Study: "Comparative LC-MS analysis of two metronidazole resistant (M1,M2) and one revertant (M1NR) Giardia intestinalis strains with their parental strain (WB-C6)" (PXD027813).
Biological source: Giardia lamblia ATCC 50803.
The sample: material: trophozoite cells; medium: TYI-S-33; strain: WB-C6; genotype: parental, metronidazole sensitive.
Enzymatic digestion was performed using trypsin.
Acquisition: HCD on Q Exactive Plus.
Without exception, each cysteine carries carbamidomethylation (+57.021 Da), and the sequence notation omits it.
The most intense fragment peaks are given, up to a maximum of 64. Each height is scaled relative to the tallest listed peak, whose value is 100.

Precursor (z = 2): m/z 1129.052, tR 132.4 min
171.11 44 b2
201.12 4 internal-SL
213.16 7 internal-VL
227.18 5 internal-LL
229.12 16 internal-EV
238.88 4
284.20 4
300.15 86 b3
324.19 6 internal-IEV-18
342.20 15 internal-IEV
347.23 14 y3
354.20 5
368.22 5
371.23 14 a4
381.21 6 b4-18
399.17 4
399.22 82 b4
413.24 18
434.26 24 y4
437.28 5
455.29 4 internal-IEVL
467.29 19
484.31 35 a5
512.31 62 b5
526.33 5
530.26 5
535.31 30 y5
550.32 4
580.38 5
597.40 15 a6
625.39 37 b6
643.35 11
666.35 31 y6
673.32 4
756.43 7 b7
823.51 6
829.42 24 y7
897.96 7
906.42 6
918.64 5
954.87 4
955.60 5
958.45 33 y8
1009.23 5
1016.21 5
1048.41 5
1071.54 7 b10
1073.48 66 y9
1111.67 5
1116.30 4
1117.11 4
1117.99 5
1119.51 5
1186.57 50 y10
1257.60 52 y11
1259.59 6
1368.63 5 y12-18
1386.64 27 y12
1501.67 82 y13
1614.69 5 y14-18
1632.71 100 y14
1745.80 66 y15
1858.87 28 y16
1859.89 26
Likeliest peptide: GIEVLLMDEAIDEYMTSSLK (very high, 99%)
Formula: C98H161N21O35S2 | Calculated monoisotopic mass: 2256.0905 Da | Share of listed intensity explained: 85% | Protein's organism: Giardia intestinalis | Measured neutral mass: 2256.089 Da | Order not fixed by the main ion series: G1-I2, S18-K20